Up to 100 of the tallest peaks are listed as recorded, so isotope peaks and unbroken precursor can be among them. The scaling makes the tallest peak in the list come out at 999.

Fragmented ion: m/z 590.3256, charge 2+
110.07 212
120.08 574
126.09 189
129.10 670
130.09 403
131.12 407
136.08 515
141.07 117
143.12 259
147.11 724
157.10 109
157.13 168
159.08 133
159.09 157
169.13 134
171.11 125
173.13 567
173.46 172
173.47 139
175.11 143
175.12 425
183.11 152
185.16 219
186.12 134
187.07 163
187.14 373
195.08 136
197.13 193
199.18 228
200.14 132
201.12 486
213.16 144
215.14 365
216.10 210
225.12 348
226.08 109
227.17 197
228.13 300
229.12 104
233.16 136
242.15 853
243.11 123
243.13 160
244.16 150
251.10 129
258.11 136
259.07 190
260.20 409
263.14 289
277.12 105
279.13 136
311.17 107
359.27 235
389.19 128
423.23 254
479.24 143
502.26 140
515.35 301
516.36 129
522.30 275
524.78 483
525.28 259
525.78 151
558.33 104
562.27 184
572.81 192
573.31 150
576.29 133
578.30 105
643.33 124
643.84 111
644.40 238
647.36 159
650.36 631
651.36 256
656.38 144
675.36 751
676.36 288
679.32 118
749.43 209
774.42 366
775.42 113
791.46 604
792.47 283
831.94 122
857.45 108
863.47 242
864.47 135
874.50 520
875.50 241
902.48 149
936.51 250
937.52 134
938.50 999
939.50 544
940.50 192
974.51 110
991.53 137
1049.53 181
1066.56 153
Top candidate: IQM[Oxidation]FEGVVIK
Match confidence: 99%
Modifications: oxidation on M3
Elemental formula: C54H90N12O15S
Precursor mass error: -0.2 ppm
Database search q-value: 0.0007
Order taken from the database: G6-V7
Identified fragments: y1 147.11, y2 260.20, y3 359.27, y5 515.35, y6 644.40, y7 791.46, y8 938.50, y9 1066.56, b2 242.15, b3 389.19, y1-H2O 129.10, y1-NH3 130.09, y8-CH4SO 874.50, y9-NH3 1049.53, y9-H2O^2 524.78, b2-NH3 225.12, prec-CH4SO^2 558.33, immonium F 120.08, y5 13C 516.36, y9-H2O^2 13C 525.28, y9-H2O^2 13C2 525.78, y7 13C 792.47, y8-CH4SO 13C 875.50, y8 13C 939.50, y8 13C2 940.50

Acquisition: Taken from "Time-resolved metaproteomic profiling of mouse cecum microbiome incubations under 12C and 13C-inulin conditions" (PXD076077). Protein digestion was performed with trypsin. Run on Orbitrap Fusion, fragmented with HCD.